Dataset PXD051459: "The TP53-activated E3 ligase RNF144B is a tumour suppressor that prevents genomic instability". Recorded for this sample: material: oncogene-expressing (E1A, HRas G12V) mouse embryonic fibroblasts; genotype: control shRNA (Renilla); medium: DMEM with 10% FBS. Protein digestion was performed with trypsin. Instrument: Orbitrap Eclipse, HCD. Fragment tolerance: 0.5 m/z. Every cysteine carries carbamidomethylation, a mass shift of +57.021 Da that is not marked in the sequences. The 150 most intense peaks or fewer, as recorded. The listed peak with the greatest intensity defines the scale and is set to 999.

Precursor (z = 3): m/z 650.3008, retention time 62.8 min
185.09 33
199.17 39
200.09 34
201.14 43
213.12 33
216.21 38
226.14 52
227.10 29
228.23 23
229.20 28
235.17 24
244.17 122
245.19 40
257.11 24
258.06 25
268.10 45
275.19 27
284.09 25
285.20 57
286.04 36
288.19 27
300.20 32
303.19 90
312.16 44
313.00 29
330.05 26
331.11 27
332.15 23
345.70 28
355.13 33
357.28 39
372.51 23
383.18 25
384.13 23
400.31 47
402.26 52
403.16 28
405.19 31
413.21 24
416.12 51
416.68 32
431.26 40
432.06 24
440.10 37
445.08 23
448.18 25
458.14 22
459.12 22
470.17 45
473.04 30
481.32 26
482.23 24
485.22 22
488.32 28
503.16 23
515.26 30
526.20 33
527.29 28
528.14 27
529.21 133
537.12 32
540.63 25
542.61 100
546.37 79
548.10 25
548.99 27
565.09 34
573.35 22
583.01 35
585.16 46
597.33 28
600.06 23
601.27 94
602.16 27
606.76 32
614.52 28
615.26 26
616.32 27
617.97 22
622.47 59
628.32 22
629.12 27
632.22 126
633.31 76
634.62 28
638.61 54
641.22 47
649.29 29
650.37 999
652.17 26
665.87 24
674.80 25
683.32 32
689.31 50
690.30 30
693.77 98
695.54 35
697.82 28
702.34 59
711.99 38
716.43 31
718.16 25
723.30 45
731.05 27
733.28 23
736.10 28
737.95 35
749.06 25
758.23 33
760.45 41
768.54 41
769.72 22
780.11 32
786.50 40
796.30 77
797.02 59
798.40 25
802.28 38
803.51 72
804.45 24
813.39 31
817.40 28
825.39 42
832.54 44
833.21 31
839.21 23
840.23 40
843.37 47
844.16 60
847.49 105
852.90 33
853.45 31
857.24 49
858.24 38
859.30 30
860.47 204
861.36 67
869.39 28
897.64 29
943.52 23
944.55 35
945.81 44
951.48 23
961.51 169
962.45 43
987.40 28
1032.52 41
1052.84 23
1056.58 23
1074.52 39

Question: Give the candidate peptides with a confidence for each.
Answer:
1. GSNTDAPDVMTGNCLLQR: 99%

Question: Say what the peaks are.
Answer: y2 (303.19), y4 (529.21), y5 (689.31), y6 (803.51), y7 (860.47), y8 (961.51), y13++ (737.95), b6 (546.37), b8 (758.23), y12-H2O++ or y12-NH3++ (693.77), y6 13C (804.45), y7 13C (861.36), y8 13C (962.45)

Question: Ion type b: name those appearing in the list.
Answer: b6 and b8.